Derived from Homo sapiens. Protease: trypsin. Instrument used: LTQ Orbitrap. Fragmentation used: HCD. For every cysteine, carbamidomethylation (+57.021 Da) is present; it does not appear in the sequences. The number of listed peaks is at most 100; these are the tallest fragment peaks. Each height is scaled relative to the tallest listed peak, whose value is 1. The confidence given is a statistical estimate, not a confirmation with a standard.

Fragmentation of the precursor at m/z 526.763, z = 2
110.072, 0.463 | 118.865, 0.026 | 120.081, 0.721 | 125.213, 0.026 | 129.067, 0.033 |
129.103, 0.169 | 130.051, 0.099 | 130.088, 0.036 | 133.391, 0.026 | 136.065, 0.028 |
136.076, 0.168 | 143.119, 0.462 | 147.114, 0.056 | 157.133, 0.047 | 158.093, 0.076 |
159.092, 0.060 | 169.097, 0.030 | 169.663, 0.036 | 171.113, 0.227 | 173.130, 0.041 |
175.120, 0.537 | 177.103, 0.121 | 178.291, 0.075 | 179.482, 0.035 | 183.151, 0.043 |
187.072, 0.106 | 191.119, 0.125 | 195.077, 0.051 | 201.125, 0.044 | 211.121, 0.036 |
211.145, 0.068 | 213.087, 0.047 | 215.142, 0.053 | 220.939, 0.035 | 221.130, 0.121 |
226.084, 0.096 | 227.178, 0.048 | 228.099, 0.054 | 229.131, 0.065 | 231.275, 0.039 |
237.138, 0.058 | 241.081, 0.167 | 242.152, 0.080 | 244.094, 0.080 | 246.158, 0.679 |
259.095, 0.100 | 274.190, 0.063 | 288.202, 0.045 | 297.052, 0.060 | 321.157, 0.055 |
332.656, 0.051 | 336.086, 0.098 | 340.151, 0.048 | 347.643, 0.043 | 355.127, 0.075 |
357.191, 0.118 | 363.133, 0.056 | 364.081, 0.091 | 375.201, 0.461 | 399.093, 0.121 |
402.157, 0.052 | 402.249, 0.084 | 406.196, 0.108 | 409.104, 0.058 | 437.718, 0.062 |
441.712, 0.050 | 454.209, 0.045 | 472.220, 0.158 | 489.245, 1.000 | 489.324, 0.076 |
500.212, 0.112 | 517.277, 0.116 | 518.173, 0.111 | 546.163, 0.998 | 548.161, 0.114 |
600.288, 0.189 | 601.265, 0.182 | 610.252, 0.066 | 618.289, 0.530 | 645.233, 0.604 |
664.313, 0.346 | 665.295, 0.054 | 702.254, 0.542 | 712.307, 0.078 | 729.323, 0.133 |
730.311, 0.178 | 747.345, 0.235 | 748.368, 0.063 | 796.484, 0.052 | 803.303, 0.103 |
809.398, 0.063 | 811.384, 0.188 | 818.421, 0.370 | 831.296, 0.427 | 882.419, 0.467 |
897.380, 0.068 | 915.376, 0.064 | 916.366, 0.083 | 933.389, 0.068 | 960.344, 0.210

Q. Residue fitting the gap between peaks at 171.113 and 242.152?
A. The gap is 71.039, which matches alanine (A), residue mass 71.037.

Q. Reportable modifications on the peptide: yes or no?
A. Yes, modified as follows: oxidation on M5.

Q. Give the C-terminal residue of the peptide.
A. Arginine (R).

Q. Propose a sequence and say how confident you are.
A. {"AVAFM(+15.99)DQVR": "99%"}

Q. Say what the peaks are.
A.
120.081 → imm. F
143.119 → a2+
158.093 → y1-NH3+
171.113 → b2+
175.120 → y1+
242.152 → b3+
274.190 → y2+
332.656 → y5++
402.249 → y3+
406.196 → y6++
441.712 → y7++
517.277 → y4+
664.313 → y5+
811.384 → y6+
818.421 → y7-CH4SO+
882.419 → y7+

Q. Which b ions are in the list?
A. b2 and b3.